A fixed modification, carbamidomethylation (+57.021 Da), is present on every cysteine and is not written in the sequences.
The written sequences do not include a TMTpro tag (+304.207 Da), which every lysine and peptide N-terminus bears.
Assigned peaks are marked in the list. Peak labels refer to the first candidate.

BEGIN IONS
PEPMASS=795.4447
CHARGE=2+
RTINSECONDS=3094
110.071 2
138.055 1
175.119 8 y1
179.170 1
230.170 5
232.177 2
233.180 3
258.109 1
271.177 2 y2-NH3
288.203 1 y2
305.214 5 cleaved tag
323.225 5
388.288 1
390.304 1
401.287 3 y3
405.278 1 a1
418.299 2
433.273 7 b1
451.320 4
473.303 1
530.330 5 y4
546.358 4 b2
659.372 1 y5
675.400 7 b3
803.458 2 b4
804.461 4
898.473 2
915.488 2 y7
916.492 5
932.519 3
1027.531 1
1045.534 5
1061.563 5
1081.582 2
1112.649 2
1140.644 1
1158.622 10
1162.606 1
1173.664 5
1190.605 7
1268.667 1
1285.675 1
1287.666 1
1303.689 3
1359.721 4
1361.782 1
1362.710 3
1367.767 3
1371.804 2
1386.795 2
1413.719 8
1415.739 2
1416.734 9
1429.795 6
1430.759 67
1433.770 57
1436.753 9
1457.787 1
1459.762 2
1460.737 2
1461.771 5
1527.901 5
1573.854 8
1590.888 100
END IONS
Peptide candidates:
#1 QLEQQEEILR (90%)
Modified residues: only the fixed ones; Elemental formula: C62[13C]7H117N17[15N]2O23; Theoretical neutral mass: 1588.8745 Da; Mass error: +0.2 ppm; Intensity explained: 11%; Bonds covered: 9 of 9; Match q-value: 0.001; Observed mass: 1588.875 Da

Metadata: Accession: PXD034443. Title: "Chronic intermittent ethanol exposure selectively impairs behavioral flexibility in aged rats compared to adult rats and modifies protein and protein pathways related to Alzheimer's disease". The biological source of the sample is Rattus norvegicus. Experimental condition: material: hippocampus; time: aged (70 weeks old at start); tmt mix: ethanol gavage and water gavage rats; fraction: 11. The digesting enzyme was trypsin. Mass spectrometer used: Q Exactive HF.